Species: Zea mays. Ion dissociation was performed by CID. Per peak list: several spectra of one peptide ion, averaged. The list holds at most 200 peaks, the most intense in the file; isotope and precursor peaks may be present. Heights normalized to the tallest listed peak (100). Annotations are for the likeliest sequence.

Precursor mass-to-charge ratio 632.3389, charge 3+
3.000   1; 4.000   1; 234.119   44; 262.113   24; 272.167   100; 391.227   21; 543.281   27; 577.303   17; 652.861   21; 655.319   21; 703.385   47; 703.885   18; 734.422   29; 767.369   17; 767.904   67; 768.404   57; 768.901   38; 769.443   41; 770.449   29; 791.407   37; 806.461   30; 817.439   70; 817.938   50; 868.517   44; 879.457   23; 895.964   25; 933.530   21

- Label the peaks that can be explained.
  234.119 [a2]; 262.113 [b2]; 272.167 [y2]; 543.281 [y5]; 652.861 [y12^2]; 703.385 [y13^2]; 703.885 [y13^2 13C]; 767.904 [y14^2]; 768.404 [y14^2 13C]; 768.901 [y14^2 13C2]; 769.443 [y7]; 770.449 [y7 13C]; 817.439 [y15^2]; 817.938 [y15^2 13C]; 868.517 [y8]

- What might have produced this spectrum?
  NFVETVEAHVILGVDPR
ID confidence: firm, 99%

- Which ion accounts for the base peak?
  m/z 272.167 = y2; the last 2 residues (PR), charge 1+.

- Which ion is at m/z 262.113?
  The identity of the m/z 262.113 peak is b2: the first 2 residues (NF), charge 1+.